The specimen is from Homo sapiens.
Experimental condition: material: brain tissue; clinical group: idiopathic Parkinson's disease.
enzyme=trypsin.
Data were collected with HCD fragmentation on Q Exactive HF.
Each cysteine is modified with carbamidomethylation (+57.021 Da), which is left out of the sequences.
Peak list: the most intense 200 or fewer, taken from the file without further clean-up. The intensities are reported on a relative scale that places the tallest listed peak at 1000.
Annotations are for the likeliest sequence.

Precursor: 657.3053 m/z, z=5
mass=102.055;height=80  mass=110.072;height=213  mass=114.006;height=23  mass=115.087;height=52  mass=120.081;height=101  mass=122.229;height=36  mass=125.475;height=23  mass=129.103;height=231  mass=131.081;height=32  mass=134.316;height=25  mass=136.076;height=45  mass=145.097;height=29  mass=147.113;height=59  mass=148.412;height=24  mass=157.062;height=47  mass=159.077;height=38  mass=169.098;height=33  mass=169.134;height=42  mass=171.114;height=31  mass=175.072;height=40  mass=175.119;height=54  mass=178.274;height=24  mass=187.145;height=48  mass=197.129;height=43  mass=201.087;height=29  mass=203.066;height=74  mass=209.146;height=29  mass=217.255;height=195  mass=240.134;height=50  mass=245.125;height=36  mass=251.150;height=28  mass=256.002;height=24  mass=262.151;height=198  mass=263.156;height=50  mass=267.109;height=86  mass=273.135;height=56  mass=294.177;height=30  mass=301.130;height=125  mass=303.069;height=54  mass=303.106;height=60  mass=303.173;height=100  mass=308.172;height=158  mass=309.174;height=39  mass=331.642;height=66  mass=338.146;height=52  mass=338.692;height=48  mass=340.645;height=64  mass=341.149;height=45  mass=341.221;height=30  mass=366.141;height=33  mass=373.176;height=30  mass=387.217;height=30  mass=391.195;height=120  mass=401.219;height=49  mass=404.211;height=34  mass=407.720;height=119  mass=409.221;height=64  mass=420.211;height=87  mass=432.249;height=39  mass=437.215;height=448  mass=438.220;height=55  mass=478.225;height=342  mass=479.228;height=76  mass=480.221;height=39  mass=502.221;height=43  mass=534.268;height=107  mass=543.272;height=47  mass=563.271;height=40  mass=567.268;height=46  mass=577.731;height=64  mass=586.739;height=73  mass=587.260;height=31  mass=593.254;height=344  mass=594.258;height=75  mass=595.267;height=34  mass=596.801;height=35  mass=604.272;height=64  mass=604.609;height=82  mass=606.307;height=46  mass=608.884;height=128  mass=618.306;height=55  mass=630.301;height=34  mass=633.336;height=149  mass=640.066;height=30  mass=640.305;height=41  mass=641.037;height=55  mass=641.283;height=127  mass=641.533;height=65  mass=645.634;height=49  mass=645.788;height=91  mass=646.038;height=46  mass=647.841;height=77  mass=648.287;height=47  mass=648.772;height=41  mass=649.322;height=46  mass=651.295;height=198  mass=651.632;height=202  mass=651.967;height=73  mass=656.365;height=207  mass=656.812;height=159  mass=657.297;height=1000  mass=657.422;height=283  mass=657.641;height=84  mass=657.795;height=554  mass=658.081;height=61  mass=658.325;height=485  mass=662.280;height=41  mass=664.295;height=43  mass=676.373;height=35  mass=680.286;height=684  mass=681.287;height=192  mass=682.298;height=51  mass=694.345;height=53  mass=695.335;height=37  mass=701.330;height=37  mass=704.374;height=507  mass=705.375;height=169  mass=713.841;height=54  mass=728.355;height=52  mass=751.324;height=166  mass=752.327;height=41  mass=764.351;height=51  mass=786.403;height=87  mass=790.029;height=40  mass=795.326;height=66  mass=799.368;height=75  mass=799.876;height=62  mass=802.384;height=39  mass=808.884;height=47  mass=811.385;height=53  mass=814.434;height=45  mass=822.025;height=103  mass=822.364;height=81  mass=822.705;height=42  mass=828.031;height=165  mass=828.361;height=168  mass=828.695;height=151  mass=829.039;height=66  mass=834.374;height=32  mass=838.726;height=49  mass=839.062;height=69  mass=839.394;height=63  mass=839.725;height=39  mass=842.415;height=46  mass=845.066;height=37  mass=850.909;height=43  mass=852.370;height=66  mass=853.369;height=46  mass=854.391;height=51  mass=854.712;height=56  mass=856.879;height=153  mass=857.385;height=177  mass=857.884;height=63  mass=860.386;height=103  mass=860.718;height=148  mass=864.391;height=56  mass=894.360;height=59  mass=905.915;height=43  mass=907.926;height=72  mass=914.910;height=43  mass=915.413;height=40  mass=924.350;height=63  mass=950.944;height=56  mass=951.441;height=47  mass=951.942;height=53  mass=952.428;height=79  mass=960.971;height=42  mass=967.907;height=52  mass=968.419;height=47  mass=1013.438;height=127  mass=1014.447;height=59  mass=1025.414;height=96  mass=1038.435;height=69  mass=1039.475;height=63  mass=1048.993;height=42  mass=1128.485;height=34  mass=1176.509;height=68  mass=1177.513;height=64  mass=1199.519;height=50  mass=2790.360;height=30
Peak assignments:
y1	175.12
y2	262.15
y3	391.20
y4	478.23
y5	593.25
y6	680.29
y6++	340.65
y7	751.32
y8	852.37
y10	1038.44
y16++	834.37
y21++	1128.49
y23+++	828.03
y24+++	860.39
b2	171.11
b3	308.17
b4	437.22
b5	534.27
b6	633.34
b7	704.37
b8++	401.22
y2-NH3	245.13
y6-H2O	662.28
y6-H2O++	331.64
a4	409.22
int AS-CO	131.08
int AS	159.08
int AP	169.10
int PV-CO	169.13
int SD-CO	175.07
int PV	197.13
int EA	201.09
int SD	203.07
int HE	267.11
int AHE	338.15
immonium E	102.06
immonium H	110.07
y2 isotope	263.16
b3 isotope	309.17
y6++ isotope	341.15
b4 isotope	438.22
y4 isotope	479.23
y5 isotope	594.26
y6 isotope	681.29
b7 isotope	705.38
y7 isotope	752.33
y23+++ isotope	828.36
y23+++ 2nd isotope	828.70
y8 isotope	853.37
y24+++ isotope	860.72
Candidate peptides:
- VAHEPVAPPEDKESESEAKVDGETASDSESR (0.99)
Chemical formula: C134H212N38O58
Calculated monoisotopic mass: 3281.4808 Da
Share of listed intensity explained: 37%
Cleavages seen: 18 of 30
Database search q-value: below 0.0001
Source protein: Phosphatidate cytidylyltransferase 2 (CDS2, O95674)
Residues: 8-38
Organism: Homo sapiens
Measured neutral mass: 3281.490 Da
Likely interfering peptide: HYDLSYDTGDK, charge 2, m/z 657.29; its peaks: y1 147.11, b2 301.13, y4 420.21, b7 894.36, y9 1013.44, y10 1176.51